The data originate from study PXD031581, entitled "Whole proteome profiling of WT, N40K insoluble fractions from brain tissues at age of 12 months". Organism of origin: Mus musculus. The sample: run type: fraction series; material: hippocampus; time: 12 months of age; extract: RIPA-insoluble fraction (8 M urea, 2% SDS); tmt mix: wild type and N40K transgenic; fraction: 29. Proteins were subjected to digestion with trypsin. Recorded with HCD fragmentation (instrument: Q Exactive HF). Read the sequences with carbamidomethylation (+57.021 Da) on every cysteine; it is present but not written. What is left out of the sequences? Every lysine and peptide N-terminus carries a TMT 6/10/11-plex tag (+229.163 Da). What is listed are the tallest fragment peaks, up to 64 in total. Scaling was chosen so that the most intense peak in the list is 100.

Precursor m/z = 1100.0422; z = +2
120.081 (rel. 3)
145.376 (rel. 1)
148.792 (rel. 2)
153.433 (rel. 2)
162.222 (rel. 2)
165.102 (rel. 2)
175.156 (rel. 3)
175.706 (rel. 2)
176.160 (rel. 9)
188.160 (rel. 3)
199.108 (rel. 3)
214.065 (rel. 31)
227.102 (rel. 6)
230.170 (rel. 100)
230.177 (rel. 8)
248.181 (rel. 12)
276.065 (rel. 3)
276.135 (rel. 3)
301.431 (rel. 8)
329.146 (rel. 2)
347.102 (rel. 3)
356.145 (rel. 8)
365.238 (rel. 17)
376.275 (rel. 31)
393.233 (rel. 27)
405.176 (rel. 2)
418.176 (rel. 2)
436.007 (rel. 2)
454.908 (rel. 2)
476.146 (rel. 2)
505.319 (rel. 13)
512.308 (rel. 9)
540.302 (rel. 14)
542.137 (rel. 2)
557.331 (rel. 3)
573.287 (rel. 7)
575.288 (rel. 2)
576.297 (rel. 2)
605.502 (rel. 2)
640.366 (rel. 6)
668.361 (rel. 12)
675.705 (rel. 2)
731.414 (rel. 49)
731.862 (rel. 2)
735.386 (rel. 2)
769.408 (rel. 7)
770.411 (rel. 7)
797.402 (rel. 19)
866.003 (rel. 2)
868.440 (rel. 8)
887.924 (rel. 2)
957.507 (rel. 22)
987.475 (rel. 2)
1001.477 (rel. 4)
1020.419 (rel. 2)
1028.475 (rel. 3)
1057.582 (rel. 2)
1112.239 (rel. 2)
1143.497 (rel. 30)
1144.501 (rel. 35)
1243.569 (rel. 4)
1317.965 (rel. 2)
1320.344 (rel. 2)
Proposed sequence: YFQEACDVPEPEEK
Chance of being right: 99%
Mods: only the fixed ones
Elemental formula: C92[13C]8H149N19[15N]2O32S
Theoretical neutral mass: 2198.0607 Da
Bonds covered: 11 of 13
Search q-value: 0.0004
Order taken from the database: P9-E10, P11-E12
Matched peaks:
m/z 120.081: imm(F)
m/z 199.108: internal PE-CO
m/z 227.102: internal PE
m/z 230.170: cleaved tag
m/z 276.065: internal CD
m/z 276.135: internal FQ
m/z 329.146: internal QEA
m/z 347.102: internal ACD
m/z 356.145: internal EPE
m/z 365.238: a(1)
m/z 376.275: y(1)
m/z 393.233: b(1)
m/z 405.176: internal FQE
m/z 476.146: internal EACD
m/z 505.319: y(2)
m/z 512.308: a(2)
m/z 540.302: b(2)
m/z 640.366: a(3)
m/z 668.361: b(3)
m/z 731.414: y(4)
m/z 769.408: a(4)
m/z 797.402: b(4)
m/z 868.440: b(5)
m/z 957.507: y(6)
m/z 1028.475: b(6)
m/z 1143.497: b(7)
m/z 1144.501: b(7) M+1